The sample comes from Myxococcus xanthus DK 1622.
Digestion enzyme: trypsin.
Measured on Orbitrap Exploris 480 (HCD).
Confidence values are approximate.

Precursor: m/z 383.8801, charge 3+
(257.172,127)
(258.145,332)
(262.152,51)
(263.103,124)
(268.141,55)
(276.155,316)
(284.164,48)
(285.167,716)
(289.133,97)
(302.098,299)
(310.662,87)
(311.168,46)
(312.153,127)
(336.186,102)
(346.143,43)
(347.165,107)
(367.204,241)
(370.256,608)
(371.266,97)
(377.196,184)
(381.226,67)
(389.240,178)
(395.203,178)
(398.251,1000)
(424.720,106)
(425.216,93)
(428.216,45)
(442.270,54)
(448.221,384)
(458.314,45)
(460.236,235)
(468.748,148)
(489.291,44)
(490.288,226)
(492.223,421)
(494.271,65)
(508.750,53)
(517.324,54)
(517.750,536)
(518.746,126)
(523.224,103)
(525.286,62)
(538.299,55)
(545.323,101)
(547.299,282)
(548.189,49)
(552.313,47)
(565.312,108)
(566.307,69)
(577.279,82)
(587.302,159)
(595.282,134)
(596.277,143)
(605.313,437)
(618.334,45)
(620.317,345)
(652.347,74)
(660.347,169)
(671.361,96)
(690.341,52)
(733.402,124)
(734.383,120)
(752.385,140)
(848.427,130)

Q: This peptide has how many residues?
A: 9 residues in total.

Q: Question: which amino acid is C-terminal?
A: K, lysine.

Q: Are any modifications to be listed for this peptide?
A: No, there is none to report.

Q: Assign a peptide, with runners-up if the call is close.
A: RQIFDTIEK (0.99)

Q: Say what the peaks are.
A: 257.172 = a2 | 258.145 = y2-H2O | 263.103 = FD internal | 268.141 = b2-NH3 | 276.155 = y2 | 285.167 = b2 | 370.256 = a3 | 381.226 = b3-NH3 | 389.240 = y3 | 398.251 = b3 | 424.720 = y7-NH3 2+ | 490.288 = y4 | 517.324 = a4 | 545.323 = b4 | 587.302 = y5-H2O | 605.313 = y5 | 660.347 = b5 | 752.385 = y6
Further peaks fit a co-eluting peptide: IDADLKDAMR [z=3] - 377.196 = y3 | 492.223 = y4 | 620.317 = y5 | 733.402 = y6 | 848.427 = y7